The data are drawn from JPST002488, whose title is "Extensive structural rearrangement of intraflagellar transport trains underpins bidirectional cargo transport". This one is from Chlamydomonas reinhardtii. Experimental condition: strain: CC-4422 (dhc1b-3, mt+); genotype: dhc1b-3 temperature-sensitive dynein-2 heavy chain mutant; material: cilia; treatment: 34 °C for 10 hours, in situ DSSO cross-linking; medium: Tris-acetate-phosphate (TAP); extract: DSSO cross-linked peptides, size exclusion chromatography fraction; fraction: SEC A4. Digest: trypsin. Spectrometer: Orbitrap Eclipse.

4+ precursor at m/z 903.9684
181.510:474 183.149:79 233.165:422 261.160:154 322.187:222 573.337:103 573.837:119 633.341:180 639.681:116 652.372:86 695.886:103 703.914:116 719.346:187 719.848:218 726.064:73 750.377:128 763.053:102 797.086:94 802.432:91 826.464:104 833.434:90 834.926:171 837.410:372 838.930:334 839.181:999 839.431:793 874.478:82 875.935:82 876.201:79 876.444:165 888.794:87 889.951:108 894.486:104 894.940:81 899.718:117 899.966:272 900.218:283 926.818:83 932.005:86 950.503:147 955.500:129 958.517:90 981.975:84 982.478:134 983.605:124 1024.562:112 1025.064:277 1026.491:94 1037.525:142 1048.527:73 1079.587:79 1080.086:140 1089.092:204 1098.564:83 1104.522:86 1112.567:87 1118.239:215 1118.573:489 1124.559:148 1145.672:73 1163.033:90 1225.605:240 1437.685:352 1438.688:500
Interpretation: IFPIIDRKPPIDSASPDGKQPDTSSISGEIEFR
Confidence: highly likely, 90%
Alternatives: none found
Modifications: none; Chemical formula: C160H254N42O53; Calculated mass: 3611.8471 Da; Intensity explained: 66%; Cleavages seen: 13 of 32; Protein: MDR-like ABC transporter (CHLRE_17g725200v5, A0A2K3CQM8); Residues: 1134-1166; Neutral mass: 3611.844 Da; Order not shown by the fragments: I1-F2, P3-K8, P9-D12, S13-S15, P16-D17, G18-K19, P21-D22, S25-I26, G28-E31, F32-R33
Fragment ions: y31⁴⁺+i = 839.181, y31⁴⁺+2i = 839.431, y13+i = 1438.688, y31³⁺+i = 1118.573, a2 = 233.165, y7 = 837.410, y13 = 1437.685, y31⁴⁺ = 838.930, p-NH3⁴⁺+2i = 900.218, p-NH3⁴⁺+i = 899.966, y11 = 1225.605, y2 = 322.187, y13²⁺+i = 719.848, y31³⁺ = 1118.239, y13²⁺ = 719.346, y16²⁺+i = 876.444, b2 = 261.160, y10 = 1124.559, y9 = 1037.525, b20-NH3²⁺ = 1080.086, y18²⁺+i = 982.478, y6 = 750.377, b8 = 983.605, p-NH3⁴⁺ = 899.718, b19²⁺ = 1024.562, b17²⁺ = 932.005, y21²⁺ = 1104.522, y18²⁺ = 981.975, y16²⁺ = 875.935, b20-H2O²⁺ = 1079.587, b20³⁺ = 726.064